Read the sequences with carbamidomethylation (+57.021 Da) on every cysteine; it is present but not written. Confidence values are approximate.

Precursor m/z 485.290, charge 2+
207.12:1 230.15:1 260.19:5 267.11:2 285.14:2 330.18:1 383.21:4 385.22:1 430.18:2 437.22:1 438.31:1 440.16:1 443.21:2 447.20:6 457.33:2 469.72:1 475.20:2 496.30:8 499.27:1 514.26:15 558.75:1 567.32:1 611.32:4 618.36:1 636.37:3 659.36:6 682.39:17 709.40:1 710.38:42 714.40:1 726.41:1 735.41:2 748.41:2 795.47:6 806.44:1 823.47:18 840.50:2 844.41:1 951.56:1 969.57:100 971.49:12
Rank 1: VREEPVLK, 95%
Mods: none
Fragment assignments:
207.12 1 unassigned
230.15 1 unassigned
260.19 5 y2
267.11 2 unassigned
285.14 2 unassigned
330.18 1 unassigned
383.21 4 unassigned
385.22 1 b3
430.18 2 unassigned
437.22 1 unassigned
438.31 1 unassigned
440.16 1 unassigned
443.21 2 unassigned
447.20 6 unassigned
457.33 2 unassigned
469.72 1 unassigned
475.20 2 unassigned
496.30 8 unassigned
499.27 1 unassigned
514.26 15 b4
558.75 1 unassigned
567.32 1 unassigned
611.32 4 b5
618.36 1 unassigned
636.37 3 unassigned
659.36 6 unassigned
682.39 17 a6
709.40 1 unassigned
710.38 42 b6
714.40 1 y6
726.41 1 unassigned
735.41 2 unassigned
748.41 2 unassigned
795.47 6 a7
806.44 1 b7-17
823.47 18 b7
840.50 2 unassigned
844.41 1 unassigned
951.56 1 unassigned
969.57 100 precursor
971.49 12 unassigned

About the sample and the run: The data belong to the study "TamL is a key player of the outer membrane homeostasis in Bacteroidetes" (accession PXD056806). The biological source of the sample is Flavobacterium johnsoniae. Recorded for this sample: medium: CYE medium. Digestion: trypsin. The instrument used was timsTOF Pro.